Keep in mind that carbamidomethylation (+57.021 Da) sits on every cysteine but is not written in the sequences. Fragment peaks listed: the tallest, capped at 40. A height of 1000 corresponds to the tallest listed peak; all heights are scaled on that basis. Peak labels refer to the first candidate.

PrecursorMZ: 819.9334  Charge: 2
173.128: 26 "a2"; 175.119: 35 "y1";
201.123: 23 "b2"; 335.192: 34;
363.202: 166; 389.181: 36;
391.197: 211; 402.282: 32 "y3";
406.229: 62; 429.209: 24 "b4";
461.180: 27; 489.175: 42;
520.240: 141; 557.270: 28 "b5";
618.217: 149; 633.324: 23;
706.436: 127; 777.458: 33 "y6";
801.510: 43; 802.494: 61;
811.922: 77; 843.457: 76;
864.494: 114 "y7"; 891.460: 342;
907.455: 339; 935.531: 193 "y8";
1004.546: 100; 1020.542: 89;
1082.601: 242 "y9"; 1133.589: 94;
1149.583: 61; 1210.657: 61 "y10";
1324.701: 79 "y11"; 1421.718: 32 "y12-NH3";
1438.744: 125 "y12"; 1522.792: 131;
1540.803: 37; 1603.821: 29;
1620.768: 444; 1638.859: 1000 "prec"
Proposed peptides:
1. SLNNQFASFIDKVR [very strong, 99%]
Elemental formula: C73H115N21O22
Calculated mass: 1637.8526 Da
Mass error: -0.2 ppm
Matched intensity: 41%
Neutral mass: 1637.852 Da

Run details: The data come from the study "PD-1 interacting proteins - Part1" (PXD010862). Sample organism: Mus musculus. Protease used: trypsin. The mass spectrometer used for acquisition was Orbitrap Fusion Lumos. Fragment peaks have been charge-reduced to 1+ wherever their charge could be determined.